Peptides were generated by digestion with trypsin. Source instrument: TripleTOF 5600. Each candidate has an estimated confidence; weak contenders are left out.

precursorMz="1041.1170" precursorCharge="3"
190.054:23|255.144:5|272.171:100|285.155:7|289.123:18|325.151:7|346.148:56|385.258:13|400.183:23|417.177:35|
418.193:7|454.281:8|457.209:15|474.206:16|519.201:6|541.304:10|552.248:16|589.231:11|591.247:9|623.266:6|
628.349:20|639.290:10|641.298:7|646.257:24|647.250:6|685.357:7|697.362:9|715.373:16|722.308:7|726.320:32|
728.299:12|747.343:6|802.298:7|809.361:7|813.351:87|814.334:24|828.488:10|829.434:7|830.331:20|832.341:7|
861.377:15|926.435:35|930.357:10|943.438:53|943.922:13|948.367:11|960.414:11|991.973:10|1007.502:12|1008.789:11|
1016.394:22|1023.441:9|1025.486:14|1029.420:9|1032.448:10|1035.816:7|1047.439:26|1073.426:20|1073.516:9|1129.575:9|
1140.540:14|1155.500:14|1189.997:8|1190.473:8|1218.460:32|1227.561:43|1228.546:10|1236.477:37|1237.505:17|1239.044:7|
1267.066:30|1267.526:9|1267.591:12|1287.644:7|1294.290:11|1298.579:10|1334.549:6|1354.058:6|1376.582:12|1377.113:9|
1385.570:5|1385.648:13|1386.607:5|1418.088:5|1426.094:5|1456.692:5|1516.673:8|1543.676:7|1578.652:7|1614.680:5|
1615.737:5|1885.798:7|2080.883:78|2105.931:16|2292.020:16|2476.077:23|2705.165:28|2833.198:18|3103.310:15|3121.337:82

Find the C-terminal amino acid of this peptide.
R, that is, arginine.

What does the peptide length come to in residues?
32 residues.

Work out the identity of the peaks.
y2 (272.171); y3 (385.258); y4 (552.248); y5 (639.290); y6 (726.320); y7 (813.351); y8 (926.435); y9 (1025.486); y10 (1140.540); y11 (1227.561); y12 (1298.579); y13 (1385.648); y14 (1456.692); y15 (1543.676); y19(2+) (943.438); y21 (2105.931); y23 (2292.020); y25 (2476.077); y26(2+) (1267.066); y28 (2705.165); y30 (2833.198); b1 (190.054); b2 (289.123); b3 (346.148); b4 (417.177); b5 (474.206); b6 (589.231); b7 (646.257); b9 (830.331); b11 (1016.394); b12 (1073.426); b13 (1236.477); b17 (1578.652); y2-17 (255.144); y4-98 (454.281); y5-98 (541.304); y6-98 (628.349); y7-98 (715.373); y9-18 (1007.502); y11-98 (1129.575); y12-17(2+) (641.298); y13-98 (1287.644); b13-18 (1218.460); prec (3121.337); VGAG internal (285.155); PSGEGY internal (591.247)

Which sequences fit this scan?
* (+42.01)-M(+15.99)VGAGDGPSGEGYPSSASASASDVLSSSS(+79.97)LPR - 0.95

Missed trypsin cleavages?
Zero missed sites.

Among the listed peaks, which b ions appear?
b1, b2, b3, b4, b5, b6, b7, b9, b11, b12, b13 and b17.

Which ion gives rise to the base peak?
m/z 272.171 is identified as y2, representing the last 2 residues (PR), charge 1+.